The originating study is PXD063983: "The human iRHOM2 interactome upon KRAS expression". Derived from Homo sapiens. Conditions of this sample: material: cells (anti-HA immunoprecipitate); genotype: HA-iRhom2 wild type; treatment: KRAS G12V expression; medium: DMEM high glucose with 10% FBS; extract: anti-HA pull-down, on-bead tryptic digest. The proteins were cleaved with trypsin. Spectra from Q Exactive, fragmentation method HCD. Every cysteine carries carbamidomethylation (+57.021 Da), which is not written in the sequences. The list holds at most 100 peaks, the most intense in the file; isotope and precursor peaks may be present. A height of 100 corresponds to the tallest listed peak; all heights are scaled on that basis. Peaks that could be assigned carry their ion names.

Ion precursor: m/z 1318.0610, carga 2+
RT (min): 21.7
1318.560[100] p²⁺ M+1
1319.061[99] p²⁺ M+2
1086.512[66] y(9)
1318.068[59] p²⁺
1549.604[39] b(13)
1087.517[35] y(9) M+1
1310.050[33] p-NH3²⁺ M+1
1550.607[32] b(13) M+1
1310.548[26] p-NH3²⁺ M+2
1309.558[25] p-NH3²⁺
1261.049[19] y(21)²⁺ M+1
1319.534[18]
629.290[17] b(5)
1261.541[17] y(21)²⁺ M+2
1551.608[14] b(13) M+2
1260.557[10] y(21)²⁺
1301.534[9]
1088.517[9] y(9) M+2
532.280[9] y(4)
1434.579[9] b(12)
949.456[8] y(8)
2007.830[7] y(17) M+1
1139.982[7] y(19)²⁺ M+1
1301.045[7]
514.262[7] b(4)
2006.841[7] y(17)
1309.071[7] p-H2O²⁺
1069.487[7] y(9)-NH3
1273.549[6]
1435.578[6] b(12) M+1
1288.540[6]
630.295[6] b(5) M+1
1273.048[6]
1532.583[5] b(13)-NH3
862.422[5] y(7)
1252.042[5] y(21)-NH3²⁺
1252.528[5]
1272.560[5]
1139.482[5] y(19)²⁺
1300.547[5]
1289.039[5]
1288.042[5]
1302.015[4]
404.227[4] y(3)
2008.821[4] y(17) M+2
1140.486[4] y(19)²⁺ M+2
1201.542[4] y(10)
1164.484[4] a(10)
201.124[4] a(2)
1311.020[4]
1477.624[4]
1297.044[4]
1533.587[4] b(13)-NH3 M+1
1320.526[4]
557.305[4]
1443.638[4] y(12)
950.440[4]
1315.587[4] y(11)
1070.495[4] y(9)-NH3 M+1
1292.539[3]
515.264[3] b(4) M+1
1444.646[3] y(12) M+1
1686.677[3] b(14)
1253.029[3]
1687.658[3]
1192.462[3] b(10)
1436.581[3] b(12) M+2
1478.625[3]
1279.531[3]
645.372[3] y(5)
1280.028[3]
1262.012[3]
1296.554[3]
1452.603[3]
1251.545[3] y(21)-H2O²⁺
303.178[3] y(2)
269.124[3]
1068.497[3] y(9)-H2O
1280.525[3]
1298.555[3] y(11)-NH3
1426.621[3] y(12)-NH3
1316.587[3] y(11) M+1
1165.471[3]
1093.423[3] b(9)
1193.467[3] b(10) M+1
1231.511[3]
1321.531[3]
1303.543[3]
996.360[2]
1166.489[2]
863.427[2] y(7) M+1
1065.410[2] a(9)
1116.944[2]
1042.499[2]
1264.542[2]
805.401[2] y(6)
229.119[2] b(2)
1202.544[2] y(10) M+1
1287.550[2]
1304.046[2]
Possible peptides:
#1 DLERDSGCCVQNDHSGCIQTQR (confident, 99%)
Modified residues: only the fixed ones
Molecular formula: C100H163N37O41S3
Calculated monoisotopic mass: 2634.0969 Da
Share of listed intensity explained: 83%
Cleavages seen: 17 of 21
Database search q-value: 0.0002
From protein: Inactive rhomboid protein 2 (RHBDF2, Q6PJF5)
Organism: Homo sapiens
Measured neutral mass: 2634.107 Da